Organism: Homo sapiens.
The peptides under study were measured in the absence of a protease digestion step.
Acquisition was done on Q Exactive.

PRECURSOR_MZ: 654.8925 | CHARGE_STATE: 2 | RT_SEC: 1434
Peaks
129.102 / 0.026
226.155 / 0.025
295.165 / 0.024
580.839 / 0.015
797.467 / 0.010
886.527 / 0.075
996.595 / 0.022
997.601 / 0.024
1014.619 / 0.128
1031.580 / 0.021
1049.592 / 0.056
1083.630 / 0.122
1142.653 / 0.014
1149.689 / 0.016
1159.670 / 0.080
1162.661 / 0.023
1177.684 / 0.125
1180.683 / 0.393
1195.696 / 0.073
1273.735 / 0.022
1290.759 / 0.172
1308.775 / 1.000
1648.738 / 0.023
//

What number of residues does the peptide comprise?
Its length is 11 residues.

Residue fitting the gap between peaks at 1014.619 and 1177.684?
The match is tyrosine (Y): gap 163.065, residue mass 163.063.

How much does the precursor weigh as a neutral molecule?
The neutral mass is 1307.770 Da, from (m/z − 1.00728) × 2.

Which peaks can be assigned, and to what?
y2 (295.165); y6 (797.467); y8 (996.595); y9 (1083.630); y10 (1180.683); b2 (226.155); b8 (886.527); b9 (1014.619); b10 (1177.684); b9-NH3 (997.601); b10-H2O (1159.670); a10 (1149.689); precursor (1308.775)

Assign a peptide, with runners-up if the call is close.
KPSAKRAFKYI
Confidence in the match: 99%

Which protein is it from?
Cleavage stimulation factor subunit 1 (CSTF1, Q05048), residues 204 to 214.